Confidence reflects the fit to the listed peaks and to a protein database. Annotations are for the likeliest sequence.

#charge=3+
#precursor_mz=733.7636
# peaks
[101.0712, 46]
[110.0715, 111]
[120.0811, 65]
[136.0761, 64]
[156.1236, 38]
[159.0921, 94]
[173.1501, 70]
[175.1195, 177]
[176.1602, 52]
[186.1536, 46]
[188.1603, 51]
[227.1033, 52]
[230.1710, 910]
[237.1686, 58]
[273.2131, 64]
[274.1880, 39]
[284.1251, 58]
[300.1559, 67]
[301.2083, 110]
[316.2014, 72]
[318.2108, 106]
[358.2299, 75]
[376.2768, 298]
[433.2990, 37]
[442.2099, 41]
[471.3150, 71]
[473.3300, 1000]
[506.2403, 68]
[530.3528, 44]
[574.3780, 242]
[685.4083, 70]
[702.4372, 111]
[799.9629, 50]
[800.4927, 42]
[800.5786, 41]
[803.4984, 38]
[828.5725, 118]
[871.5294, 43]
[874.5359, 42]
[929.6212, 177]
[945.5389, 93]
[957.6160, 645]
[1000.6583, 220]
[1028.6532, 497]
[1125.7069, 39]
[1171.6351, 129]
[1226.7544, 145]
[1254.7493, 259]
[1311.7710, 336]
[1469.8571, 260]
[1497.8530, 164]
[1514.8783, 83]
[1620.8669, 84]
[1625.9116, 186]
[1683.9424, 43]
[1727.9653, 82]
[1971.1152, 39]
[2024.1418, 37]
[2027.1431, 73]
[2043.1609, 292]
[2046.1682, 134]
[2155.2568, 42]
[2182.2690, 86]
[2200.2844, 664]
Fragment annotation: [(101.0712, "immonium Q"), (159.0921, "immonium W"), (227.1033, "internal PE"), (230.1710, "cleaved tag"), (237.1686, "y2^2"), (273.2131, "a1"), (284.1251, "internal PEG"), (301.2083, "b1"), (358.2299, "b2"), (376.2768, "y1"), (471.3150, "b3"), (473.3300, "y2"), (574.3780, "y3"), (685.4083, "y4-NH3"), (702.4372, "y4"), (800.5786, "a4"), (828.5725, "b4"), (929.6212, "a5"), (945.5389, "y6"), (957.6160, "b5"), (1000.6583, "a6"), (1028.6532, "b6"), (1125.7069, "b7"), (1171.6351, "y8"), (1226.7544, "a8"), (1254.7493, "b8"), (1311.7710, "b9"), (1469.8571, "a10"), (1497.8530, "b10"), (1625.9116, "b11")]
Peptide matches:
- (+229.16)-AGLK(+229.16)EAPEGWQTPK(+229.16) (0.99)
Chemical formula: C92[13C]12H166N21[15N]3O27
Matched intensity: 69%
Bonds covered: 13 of 13
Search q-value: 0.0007
Source protein: Small ribosomal subunit protein mS38 (AURKAIP1, Q9NWT8)
Position in protein: 180-193
Measured neutral mass: 2198.269 Da
Order not shown by the fragments: none

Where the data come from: Sampled organism(s): Homo sapiens. Recorded for this sample: strain: iPSC line with NKX2-1 GFP and SFTPC tdTomato reporters; material: iPSC-derived alveolar epithelial type 2 cells; genotype: doxycycline-inducible KRAS G12D in AAVS1; extract: whole proteome; tmt mix: doxycycline vs vehicle. Proteolysis: trypsin. The data come from Q Exactive HF-X. Where isotope peaks gave a fragment's charge, it was converted to its singly charged m/z.